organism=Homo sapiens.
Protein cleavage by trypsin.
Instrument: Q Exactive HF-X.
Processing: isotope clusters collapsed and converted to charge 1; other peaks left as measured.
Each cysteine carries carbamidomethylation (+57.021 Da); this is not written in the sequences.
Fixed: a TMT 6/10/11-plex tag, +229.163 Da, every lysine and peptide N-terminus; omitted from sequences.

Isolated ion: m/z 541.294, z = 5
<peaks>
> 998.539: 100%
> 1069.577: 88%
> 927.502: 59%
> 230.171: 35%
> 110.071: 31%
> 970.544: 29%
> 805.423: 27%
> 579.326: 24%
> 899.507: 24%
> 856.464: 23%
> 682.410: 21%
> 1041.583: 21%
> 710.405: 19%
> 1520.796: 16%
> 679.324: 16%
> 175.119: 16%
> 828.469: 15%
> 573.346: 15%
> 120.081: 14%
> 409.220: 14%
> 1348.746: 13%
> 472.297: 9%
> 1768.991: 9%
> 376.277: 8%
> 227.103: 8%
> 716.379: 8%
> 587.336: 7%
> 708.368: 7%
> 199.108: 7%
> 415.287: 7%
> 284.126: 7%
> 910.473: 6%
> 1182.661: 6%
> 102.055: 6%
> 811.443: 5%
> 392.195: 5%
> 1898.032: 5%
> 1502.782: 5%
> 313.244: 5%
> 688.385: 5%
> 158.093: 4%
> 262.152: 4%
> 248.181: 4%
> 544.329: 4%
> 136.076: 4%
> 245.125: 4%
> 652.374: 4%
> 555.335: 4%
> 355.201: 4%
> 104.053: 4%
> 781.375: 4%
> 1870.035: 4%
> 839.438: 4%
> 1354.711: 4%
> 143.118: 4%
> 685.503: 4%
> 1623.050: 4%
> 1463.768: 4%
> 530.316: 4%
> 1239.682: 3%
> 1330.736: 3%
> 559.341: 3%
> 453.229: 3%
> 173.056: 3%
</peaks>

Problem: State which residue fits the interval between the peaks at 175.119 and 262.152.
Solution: The step is 87.033; serine (S) has residue mass 87.032 and matches it.

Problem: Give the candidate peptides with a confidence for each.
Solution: RHEGFAAALGDGKEPEGIFSR
Assignment confidence: high
Close rivals: none found

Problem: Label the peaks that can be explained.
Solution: y1 (175.119), y2 (262.152), y3 (409.220), y5 (579.326), y6 (708.368), y7 (805.423), y10 (1348.746), y11 (1463.768), y12 (1520.796), b3 (652.374), b4++ (355.201), b5 (856.464), b6 (927.502), b7 (998.539), b8 (1069.577), b9 (1182.661), b10 (1239.682), b11 (1354.711), b13 (1768.991), b14 (1898.032), y1-NH3 (158.093), y2-NH3 (245.125), y3-NH3 (392.195), y10-H2O (1330.736), y12-H2O (1502.782), b5-NH3 (839.438), b6-NH3 (910.473), a5 (828.469), a6 (899.507), a7 (970.544), a8 (1041.583), a14 (1870.035), internal-GD (173.056), internal-EP-CO (199.108), internal-EP (227.103), internal-PEG (284.126), internal-GK (415.287), internal-DGK (530.316), internal-GKE (544.329), internal-GDGK (587.336), imm. E (102.055), imm. H (110.071), imm. F (120.081), whole tag (230.171)

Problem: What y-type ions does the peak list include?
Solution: y1, y2, y3, y5, y6, y7, y10, y11 and y12.

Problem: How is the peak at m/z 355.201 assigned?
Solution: m/z 355.201 represents b4++, namely the first 4 residues (RHEG), charge 2+.

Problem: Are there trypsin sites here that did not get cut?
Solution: Missed cleavages: 2; C-terminal to R1 and K13.

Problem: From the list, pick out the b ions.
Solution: b3, b4, b5, b6, b7, b8, b9, b10, b11, b13 and b14.